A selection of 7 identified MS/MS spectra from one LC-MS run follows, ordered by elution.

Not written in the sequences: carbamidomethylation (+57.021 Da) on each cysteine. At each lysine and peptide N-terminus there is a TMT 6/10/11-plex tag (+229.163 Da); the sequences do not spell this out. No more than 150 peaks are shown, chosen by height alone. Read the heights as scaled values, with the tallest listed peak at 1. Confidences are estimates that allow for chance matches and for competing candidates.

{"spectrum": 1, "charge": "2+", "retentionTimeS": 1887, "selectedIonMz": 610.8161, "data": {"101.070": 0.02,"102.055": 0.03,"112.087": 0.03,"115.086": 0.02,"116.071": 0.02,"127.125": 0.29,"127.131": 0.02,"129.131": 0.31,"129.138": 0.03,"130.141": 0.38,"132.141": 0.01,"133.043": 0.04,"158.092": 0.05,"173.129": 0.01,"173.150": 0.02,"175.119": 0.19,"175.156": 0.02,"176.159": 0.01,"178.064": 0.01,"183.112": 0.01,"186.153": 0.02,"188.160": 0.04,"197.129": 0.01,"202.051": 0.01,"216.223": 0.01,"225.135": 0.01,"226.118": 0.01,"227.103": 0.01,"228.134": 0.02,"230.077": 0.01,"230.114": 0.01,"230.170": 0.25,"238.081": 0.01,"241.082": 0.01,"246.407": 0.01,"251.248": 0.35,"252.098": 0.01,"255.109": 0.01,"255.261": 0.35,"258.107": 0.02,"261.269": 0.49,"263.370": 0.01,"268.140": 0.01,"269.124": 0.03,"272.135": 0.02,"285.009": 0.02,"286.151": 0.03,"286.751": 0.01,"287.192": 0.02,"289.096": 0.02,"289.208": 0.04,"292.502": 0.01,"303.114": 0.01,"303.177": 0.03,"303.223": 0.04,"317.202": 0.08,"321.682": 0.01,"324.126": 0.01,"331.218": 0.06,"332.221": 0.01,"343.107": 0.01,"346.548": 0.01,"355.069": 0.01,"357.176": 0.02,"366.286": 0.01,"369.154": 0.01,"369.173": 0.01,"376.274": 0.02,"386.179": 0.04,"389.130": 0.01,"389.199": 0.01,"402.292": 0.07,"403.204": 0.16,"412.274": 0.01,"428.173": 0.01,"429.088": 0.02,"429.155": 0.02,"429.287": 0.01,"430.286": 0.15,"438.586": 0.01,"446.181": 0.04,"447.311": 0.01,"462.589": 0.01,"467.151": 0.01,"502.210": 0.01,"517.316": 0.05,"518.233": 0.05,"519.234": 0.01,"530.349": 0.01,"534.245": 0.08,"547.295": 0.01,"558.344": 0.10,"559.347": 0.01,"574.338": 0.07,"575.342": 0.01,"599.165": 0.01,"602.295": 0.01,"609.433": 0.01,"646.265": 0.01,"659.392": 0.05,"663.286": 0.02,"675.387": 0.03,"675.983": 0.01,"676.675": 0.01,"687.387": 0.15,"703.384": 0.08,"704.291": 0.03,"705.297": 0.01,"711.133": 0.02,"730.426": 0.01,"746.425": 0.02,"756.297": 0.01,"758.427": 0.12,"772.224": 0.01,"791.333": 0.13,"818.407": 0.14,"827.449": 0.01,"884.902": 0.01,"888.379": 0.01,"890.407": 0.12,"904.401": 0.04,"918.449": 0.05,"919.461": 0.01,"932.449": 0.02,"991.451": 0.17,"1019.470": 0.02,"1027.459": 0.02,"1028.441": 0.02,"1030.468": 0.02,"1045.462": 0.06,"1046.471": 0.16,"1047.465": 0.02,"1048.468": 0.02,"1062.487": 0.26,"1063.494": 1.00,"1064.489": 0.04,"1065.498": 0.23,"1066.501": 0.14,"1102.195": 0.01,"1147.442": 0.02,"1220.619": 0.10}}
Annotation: imm. Q = 101.070 | imm. E = 102.055 | imm. R-NH3 = 112.087 | tag reporter = 127.125 | tag reporter = 127.131 | tag reporter = 129.131 | tag reporter = 129.138 | tag reporter = 130.141 | imm. C(cam) = 133.043 | y1-NH3 = 158.092 | y1 = 175.119 | intact tag = 230.170 | y2-NH3 = 286.151 | y2 = 303.177 | a1 = 303.223 | b1 = 331.218 | b1 M+1 = 332.221 | int. VQE = 357.176 | a2 = 402.292 | b2-H2O = 412.274 | b2 = 430.286 | y3-NH3 = 446.181 | a3 = 530.349 | y4 = 534.245 | b3 = 558.344 | b3 M+1 = 559.347 | y5-NH3 = 646.265 | a4 = 659.392 | y5 = 663.286 | b4 = 687.387 | a5 = 730.426 | b5 = 758.427 | y7 = 890.407 | b6 = 918.449 | b6 M+1 = 919.461 | prec = 1220.619
Candidate: TVQEACQR (almost certain)
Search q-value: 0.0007
Observed mass: 1219.618 Da
Order not fixed by the main ion series: none

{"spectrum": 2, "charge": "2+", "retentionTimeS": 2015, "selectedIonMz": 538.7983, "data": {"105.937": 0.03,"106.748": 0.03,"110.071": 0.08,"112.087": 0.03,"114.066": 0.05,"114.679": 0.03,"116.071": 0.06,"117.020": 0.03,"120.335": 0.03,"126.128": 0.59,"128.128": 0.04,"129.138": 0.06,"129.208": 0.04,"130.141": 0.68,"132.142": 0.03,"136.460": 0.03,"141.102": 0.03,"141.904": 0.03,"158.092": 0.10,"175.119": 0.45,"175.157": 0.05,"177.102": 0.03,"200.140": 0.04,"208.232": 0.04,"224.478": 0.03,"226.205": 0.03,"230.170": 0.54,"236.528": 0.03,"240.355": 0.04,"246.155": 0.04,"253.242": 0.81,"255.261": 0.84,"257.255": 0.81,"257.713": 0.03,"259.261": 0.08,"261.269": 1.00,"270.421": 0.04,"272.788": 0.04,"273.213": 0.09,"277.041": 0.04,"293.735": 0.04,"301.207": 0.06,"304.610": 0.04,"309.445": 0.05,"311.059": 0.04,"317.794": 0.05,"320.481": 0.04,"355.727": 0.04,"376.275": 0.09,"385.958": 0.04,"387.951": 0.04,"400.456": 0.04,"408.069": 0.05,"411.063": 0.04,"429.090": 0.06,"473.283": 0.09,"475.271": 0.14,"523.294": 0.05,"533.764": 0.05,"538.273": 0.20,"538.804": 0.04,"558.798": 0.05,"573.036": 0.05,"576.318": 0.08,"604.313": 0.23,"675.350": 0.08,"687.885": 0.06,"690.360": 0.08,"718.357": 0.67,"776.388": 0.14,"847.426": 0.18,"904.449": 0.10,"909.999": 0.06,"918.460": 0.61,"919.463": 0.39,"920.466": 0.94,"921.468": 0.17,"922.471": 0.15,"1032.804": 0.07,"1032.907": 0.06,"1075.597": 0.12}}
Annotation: imm. R-NH3 = 112.087 | tag reporter = 126.128 | tag reporter = 128.128 | tag reporter = 129.138 | tag reporter = 130.141 | y1-NH3 = 158.092 | y1 = 175.119 | intact tag = 230.170 | y2 = 246.155 | a1 = 273.213 | b1 = 301.207 | y4 = 473.283 | b3 = 475.271 | a4 = 576.318 | b4 = 604.313 | a5 = 690.360 | b5 = 718.357 | y7 = 776.388
Candidate: ASSENIAR (almost certain)
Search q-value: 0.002
Observed mass: 1075.582 Da
Order not fixed by the main ion series: none

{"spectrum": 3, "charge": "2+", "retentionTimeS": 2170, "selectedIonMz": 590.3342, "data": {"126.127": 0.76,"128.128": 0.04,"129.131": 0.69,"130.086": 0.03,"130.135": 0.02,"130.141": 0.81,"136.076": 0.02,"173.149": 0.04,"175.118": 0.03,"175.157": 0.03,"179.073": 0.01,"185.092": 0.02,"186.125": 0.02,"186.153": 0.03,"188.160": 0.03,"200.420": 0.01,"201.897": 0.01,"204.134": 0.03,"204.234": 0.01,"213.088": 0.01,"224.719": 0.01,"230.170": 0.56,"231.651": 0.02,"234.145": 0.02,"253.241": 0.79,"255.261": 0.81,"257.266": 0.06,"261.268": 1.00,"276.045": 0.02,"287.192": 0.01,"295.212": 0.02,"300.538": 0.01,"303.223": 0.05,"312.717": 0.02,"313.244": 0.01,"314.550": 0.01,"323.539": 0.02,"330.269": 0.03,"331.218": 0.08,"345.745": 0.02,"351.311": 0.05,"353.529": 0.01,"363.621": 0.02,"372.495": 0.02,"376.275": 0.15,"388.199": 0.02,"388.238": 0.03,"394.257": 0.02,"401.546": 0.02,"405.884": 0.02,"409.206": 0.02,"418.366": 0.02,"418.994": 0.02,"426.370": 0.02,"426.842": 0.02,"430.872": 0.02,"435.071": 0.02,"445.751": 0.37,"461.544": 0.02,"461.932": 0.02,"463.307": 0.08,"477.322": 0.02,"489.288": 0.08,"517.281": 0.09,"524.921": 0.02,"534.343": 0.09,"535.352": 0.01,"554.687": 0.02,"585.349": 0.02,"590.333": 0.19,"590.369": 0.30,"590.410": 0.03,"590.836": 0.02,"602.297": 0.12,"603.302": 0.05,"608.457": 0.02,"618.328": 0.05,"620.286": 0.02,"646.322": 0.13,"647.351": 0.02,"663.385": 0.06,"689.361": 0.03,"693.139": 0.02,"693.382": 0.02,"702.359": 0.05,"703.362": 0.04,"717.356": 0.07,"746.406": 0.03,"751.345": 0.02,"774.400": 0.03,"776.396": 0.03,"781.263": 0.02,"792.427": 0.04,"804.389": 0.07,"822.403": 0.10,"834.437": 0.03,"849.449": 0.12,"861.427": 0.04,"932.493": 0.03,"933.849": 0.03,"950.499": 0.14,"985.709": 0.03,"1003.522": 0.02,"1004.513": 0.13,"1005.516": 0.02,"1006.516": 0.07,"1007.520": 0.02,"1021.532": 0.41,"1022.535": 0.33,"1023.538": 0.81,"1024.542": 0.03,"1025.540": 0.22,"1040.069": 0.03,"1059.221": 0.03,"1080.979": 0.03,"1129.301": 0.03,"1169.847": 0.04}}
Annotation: tag reporter = 126.127 | tag reporter = 128.128 | tag reporter = 129.131 | tag reporter = 130.135 | tag reporter = 130.141 | intact tag = 230.170 | a1 = 303.223 | b1 = 331.218 | y1 = 376.275 | y5-NH3 2+ = 388.199 | b2 = 388.238 | y2 = 463.307 | a3 = 489.288 | b3 = 517.281 | y3 = 534.343 | prec 2+ = 590.333 | prec 2+ M+1 = 590.836 | a4 = 618.328 | b4 = 646.322 | y4 = 663.385 | a5 = 689.361 | b5 = 717.356 | a6 = 776.396 | y5 = 792.427 | b6 = 804.389 | y6 = 849.449
Candidate: TGEEASK (highly likely)
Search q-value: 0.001
Observed mass: 1178.654 Da
Order not fixed by the main ion series: none

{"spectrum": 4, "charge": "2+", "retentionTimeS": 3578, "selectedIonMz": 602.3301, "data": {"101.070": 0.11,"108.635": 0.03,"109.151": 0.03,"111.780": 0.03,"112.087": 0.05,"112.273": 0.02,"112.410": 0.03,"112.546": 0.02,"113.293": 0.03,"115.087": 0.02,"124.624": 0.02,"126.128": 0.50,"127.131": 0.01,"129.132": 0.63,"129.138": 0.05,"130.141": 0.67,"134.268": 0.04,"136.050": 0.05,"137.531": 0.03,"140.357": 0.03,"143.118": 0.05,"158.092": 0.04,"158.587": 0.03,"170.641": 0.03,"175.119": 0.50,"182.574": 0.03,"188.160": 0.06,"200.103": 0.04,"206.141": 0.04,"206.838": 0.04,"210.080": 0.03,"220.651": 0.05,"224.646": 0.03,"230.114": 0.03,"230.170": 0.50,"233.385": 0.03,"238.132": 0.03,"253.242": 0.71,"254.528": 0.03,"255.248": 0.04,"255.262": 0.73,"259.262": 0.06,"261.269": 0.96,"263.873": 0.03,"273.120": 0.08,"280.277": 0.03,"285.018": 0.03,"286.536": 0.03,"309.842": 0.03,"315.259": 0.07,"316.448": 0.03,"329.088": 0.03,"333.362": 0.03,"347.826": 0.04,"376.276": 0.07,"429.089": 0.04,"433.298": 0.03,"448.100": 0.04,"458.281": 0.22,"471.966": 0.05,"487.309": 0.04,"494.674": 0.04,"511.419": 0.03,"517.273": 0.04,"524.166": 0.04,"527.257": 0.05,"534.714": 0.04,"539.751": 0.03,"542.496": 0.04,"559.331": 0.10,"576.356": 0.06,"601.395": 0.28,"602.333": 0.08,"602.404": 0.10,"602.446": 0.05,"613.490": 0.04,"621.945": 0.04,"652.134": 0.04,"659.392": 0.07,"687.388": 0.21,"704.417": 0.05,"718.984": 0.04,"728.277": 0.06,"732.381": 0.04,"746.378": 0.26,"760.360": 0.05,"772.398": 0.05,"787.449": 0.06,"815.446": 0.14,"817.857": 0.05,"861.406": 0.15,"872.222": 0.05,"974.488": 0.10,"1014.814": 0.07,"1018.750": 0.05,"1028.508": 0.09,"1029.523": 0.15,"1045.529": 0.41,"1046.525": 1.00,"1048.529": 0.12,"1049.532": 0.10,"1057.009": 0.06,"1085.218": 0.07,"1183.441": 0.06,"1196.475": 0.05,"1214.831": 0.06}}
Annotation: imm. Q = 101.070 | imm. R-NH3 = 112.087 | tag reporter = 126.128 | tag reporter = 127.131 | tag reporter = 129.132 | tag reporter = 129.138 | tag reporter = 130.141 | y1-NH3 = 158.092 | y1 = 175.119 | intact tag = 230.170 | y2-NH3 = 273.120 | a1 = 315.259 | b2 = 458.281 | y4 = 517.273 | b3 = 559.331 | prec 2+ = 602.333 | a4 = 659.392 | b4 = 687.388 | y6 = 746.378 | a5 = 787.449 | b5 = 815.446 | y7 = 861.406
Candidate: IDTQQVDR (almost certain)
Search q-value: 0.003
Observed mass: 1202.646 Da
Order not fixed by the main ion series: V6-D7

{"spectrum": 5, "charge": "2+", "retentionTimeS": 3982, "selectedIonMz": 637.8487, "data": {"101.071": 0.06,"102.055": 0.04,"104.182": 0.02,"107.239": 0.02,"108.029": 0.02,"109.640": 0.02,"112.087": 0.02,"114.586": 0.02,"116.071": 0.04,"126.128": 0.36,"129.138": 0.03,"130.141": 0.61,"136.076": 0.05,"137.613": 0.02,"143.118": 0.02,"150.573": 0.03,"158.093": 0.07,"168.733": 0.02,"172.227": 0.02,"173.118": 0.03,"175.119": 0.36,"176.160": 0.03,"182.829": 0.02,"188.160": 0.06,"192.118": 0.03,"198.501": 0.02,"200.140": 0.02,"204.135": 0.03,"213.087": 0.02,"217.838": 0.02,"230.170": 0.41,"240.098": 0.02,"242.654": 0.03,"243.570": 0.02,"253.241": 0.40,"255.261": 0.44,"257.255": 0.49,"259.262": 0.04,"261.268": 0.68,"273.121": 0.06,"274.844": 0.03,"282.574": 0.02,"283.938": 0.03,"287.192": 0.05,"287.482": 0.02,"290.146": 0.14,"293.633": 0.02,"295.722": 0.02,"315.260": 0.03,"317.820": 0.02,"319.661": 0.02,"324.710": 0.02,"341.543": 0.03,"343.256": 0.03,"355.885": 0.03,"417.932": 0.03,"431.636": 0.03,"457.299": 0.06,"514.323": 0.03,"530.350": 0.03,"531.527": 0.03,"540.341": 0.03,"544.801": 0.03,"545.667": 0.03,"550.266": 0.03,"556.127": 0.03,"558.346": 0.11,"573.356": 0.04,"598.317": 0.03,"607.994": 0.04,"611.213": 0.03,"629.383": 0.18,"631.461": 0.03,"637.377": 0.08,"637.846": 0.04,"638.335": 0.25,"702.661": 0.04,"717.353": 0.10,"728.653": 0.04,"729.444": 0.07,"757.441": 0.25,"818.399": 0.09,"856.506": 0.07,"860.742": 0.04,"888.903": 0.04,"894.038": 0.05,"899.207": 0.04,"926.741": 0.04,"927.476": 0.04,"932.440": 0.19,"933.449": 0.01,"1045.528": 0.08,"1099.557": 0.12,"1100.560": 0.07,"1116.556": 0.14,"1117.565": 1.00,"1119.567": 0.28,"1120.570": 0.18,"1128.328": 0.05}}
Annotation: imm. Q = 101.071 | imm. E = 102.055 | imm. R-NH3 = 112.087 | tag reporter = 126.128 | tag reporter = 129.138 | tag reporter = 130.141 | y1-NH3 = 158.093 | y1 = 175.119 | intact tag = 230.170 | y2-NH3 = 273.121 | y2 = 290.146 | a1 = 315.260 | b1 = 343.256 | b2 = 457.299 | a3 = 530.350 | b3-H2O = 540.341 | b3 = 558.346 | b4 = 629.383 | prec 2+ = 637.846 | y6 = 717.353 | a5 = 729.444 | b5 = 757.441 | y7 = 818.399 | b6 = 856.506 | y8 = 932.440 | y8 M+1 = 933.449
Candidate: LNTAQVEDR (almost certain)
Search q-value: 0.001
Observed mass: 1273.683 Da
Order not fixed by the main ion series: none

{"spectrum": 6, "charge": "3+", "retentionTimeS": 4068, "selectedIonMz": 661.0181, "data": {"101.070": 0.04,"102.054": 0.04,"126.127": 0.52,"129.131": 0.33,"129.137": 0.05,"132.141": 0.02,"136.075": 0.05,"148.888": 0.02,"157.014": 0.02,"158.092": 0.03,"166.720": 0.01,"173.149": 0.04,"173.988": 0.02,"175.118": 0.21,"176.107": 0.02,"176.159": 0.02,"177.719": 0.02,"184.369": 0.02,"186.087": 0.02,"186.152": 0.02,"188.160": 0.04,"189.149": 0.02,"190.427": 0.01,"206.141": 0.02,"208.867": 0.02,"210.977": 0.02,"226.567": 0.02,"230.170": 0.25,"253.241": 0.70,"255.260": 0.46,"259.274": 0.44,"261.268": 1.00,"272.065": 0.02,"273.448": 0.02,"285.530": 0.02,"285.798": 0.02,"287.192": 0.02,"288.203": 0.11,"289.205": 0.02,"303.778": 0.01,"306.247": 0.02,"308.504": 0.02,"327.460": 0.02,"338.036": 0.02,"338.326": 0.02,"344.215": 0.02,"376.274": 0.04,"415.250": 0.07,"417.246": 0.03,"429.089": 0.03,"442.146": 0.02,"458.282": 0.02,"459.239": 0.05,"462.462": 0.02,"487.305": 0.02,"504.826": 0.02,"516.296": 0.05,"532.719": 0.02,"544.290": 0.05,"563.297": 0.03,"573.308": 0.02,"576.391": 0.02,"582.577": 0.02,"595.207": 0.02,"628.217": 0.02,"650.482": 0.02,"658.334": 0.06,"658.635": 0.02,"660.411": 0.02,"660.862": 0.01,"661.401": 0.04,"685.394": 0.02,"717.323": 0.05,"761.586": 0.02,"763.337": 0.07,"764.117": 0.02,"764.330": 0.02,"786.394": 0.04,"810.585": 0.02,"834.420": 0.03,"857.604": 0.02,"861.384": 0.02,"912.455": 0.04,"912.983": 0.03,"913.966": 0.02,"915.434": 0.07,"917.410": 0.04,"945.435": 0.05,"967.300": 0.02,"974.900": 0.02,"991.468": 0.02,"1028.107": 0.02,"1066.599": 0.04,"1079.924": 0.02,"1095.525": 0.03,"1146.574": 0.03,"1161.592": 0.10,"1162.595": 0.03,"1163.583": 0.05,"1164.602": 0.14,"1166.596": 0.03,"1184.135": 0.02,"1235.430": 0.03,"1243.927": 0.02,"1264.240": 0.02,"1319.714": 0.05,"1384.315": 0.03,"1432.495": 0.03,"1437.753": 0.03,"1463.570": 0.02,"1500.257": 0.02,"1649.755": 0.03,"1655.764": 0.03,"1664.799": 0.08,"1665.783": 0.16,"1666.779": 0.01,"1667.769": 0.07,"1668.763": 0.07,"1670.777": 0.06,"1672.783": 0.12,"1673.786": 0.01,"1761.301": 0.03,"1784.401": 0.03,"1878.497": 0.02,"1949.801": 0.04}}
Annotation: imm. Q = 101.070 | imm. E = 102.054 | tag reporter = 126.127 | tag reporter = 129.131 | tag reporter = 129.137 | imm. Y = 136.075 | y1-NH3 = 158.092 | y1 = 175.118 | intact tag = 230.170 | b1 = 287.192 | y2 = 288.203 | y2 M+1 = 289.205 | b2 = 415.250 | y3 = 417.246 | a3 = 516.296 | b3 = 544.290 | b4 = 658.334 | b5 = 786.394 | b6 = 915.434 | y6 = 1066.599 | y9 = 1437.753
Candidate: GQENQEYKEELR (highly likely)
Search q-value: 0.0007
Observed mass: 1980.032 Da
Order not fixed by the main ion series: Y7-E9

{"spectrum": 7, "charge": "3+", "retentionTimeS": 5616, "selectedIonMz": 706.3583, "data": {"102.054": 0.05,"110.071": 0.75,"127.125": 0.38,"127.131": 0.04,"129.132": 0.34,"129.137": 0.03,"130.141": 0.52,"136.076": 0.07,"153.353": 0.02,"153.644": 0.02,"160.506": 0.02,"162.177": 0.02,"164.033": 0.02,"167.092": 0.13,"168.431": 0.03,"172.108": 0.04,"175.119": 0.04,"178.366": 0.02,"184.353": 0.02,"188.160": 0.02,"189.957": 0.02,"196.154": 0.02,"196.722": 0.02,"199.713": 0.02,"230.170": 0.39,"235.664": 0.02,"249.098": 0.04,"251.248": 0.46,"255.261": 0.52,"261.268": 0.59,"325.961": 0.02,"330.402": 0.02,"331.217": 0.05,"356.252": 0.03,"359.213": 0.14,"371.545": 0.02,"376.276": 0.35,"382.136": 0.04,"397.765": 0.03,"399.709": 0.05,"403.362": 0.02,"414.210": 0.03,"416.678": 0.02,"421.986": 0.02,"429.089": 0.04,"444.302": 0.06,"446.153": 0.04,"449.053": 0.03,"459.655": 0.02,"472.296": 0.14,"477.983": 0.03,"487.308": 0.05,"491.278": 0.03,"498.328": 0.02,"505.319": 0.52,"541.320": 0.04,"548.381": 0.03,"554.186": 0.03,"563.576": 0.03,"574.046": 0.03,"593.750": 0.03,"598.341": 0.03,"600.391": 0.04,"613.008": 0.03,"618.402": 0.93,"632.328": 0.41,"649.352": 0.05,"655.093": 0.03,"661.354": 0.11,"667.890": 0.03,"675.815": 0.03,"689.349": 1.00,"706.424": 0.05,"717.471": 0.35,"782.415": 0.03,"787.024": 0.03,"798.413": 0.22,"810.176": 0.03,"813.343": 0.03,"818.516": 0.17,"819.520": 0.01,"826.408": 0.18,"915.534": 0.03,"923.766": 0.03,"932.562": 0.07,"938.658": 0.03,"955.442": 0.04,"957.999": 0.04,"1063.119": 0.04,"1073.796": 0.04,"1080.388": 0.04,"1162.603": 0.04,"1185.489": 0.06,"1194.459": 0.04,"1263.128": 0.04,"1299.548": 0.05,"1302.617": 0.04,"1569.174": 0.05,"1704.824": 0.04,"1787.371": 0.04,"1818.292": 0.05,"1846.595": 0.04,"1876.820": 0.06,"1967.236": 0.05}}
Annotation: imm. E = 102.054 | imm. H = 110.071 | tag reporter = 127.125 | tag reporter = 127.131 | tag reporter = 129.132 | tag reporter = 129.137 | tag reporter = 130.141 | intact tag = 230.170 | a1 = 331.217 | b1 = 359.213 | y1 = 376.276 | int. HED = 382.136 | a2 = 444.302 | int. DDNT = 446.153 | b2 = 472.296 | y2-H2O = 487.308 | y2 = 505.319 | y3-H2O = 600.391 | y3 = 618.402 | b3 = 632.328 | a4 = 661.354 | b4 = 689.349 | y4 = 717.471 | a5 = 798.413 | y5 = 818.516 | y5 M+1 = 819.520 | b5 = 826.408 | y6-NH3 = 915.534 | y6 = 932.562 | b6 = 955.442 | b9 = 1299.548
Candidate: ELCGHEDDNTVLEK (almost certain)
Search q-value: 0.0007
Observed mass: 2116.053 Da
Order not fixed by the main ion series: none

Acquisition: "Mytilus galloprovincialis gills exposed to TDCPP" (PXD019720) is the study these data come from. Taxon: Mytilus galloprovincialis. Sample details: run type: fraction series; material: gills; mixed conditions: control, solvent control (acetone) and TDCPP 10 µg/L at 7 and 28 days; extract: high pH reversed-phase peptide fraction; fraction: fraction 1. The peptides result from digestion with trypsin. Mass spectrometer used: LTQ Orbitrap Elite.